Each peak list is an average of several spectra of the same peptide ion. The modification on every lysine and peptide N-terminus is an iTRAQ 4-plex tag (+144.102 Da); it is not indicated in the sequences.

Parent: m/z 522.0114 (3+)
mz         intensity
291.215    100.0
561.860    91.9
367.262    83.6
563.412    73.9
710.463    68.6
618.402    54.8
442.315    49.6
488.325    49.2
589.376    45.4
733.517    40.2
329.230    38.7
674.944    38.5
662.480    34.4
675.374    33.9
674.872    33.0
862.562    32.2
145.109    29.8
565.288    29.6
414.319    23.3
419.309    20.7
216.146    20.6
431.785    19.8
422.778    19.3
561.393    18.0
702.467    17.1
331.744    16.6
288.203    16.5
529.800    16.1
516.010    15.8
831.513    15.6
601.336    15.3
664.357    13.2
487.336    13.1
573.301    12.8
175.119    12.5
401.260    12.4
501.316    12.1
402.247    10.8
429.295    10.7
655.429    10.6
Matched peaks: 291.215 is y1 +K | 563.412 is y2 +K | 662.480 is y3 +V | 331.744 is y3++ | 733.517 is y4 +A | 367.262 is y4++ | 862.562 is y5 +E | 431.785 is y5++ | 488.325 is y6++ +L | 561.860 is y7++ +F | 618.402 is y8++ +L | 674.944 is y9++ +L | 216.146 is b1 +A | 329.230 is b2 +L | 442.315 is b3 +L | 702.467 is b5 +FL | 831.513 is b6 +E | 422.778 is y5-H2O++ | 414.319 is a3 | 516.010 is prec-H2O+++ | 145.109 is cleaved tag
Proposed sequence: ALLFLEAVKK - 99%
PTMs: only the fixed ones
Formula: C67[13C]9H130N15[15N]3O16
Theoretical neutral mass: 1563.0125 Da
Intensity explained: 68%
Bond coverage: 9 of 9
Stretches of unproven order: none

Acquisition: Sample origin: Plasmodium falciparum. Fragmentation: HCD.